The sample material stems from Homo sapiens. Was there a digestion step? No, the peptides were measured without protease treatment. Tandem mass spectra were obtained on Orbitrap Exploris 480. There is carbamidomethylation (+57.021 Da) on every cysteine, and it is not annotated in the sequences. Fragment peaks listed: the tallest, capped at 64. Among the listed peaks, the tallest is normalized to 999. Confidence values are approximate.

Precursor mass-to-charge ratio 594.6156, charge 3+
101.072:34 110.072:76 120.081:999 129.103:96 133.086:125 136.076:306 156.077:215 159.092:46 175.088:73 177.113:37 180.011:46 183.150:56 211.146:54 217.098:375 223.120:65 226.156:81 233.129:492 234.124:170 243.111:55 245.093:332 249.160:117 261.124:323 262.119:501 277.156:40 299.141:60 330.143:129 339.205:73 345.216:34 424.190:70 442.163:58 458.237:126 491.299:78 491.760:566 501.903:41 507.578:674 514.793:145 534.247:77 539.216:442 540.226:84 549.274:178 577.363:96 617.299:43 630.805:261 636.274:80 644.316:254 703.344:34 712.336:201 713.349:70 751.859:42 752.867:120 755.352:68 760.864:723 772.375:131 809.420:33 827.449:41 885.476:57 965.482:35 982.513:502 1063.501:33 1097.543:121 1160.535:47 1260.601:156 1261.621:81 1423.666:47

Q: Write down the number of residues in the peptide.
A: Residues: 14.

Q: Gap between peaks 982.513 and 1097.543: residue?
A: Observed 115.030, residue mass 115.027, matched to aspartate (D).

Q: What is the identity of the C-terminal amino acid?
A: H (histidine).

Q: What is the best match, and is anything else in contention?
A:
1. FNPYYDPLQWKSSH - 0.99

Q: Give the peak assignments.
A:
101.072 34 imm(Q)
110.072 76 imm(H)
120.081 999 imm(F)
129.103 96 none
133.086 125 none
136.076 306 imm(Y)
156.077 215 y1
159.092 46 imm(W)
175.088 73 none
177.113 37 none
180.011 46 none
183.150 56 internal-PL-CO
211.146 54 internal-PL
217.098 375 none
223.120 65 none
226.156 81 none
233.129 492 internal-PY-CO
234.124 170 a2
243.111 55 y2
245.093 332 b2-NH3
249.160 117 none
261.124 323 internal-PY
262.119 501 b2
277.156 40 none
299.141 60 none
330.143 129 y3
339.205 73 internal-PLQ
345.216 34 none
424.190 70 internal-PYY
442.163 58 internal-YYD
458.237 126 y4
491.299 78 none
491.760 566 y8++
501.903 41 none
507.578 674 y12+++
514.793 145 none
534.247 77 none
539.216 442 internal-PYYD
540.226 84 none
549.274 178 y9++
577.363 96 none
617.299 43 none
630.805 261 y10++
636.274 80 none
644.316 254 y5
703.344 34 none
712.336 201 y11++
713.349 70 none
751.859 42 y12-H2O++
752.867 120 none
755.352 68 y6-NH3
760.864 723 y12++
772.375 131 y6
809.420 33 none
827.449 41 none
885.476 57 none
965.482 35 y8-NH3
982.513 502 y8
1063.501 33 none
1097.543 121 y9
1160.535 47 none
1260.601 156 y10
1261.621 81 none
1423.666 47 y11